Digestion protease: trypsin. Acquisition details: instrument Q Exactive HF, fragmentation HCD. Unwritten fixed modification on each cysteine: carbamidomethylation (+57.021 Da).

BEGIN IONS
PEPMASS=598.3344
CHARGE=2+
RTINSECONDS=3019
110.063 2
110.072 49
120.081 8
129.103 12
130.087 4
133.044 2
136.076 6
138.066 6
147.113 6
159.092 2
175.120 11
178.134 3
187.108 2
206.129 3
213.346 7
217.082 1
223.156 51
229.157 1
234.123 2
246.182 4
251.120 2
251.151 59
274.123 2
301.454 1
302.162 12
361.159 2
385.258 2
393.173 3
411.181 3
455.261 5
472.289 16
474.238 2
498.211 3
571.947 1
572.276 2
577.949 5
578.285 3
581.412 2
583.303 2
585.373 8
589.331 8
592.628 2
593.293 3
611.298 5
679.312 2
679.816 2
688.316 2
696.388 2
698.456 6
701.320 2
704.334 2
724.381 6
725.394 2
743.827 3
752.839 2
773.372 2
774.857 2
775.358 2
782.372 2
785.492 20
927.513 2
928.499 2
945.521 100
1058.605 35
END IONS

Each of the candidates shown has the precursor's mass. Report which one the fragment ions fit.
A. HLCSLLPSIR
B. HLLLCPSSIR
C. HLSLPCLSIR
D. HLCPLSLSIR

The answer is A, HLCSLLPSIR.

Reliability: 99%
Peak identities:
945.52: y8
251.15: b2
223.16: a2
110.07: imm H
1058.61: y9
785.49: y7
472.29: y4
175.12: y1
589.33: precursor-H2O++
585.37: y5
724.38: b6
698.46: y6
455.26: y4-NH3
611.30: b5
393.17: b3-H2O
498.21: b4
593.29: b5-H2O
411.18: b3
927.51: y8-H2O
474.24: LCSL internal
133.04: imm C(cam)
274.12: LC internal
928.50: y8-NH3
583.30: a5
696.39: a6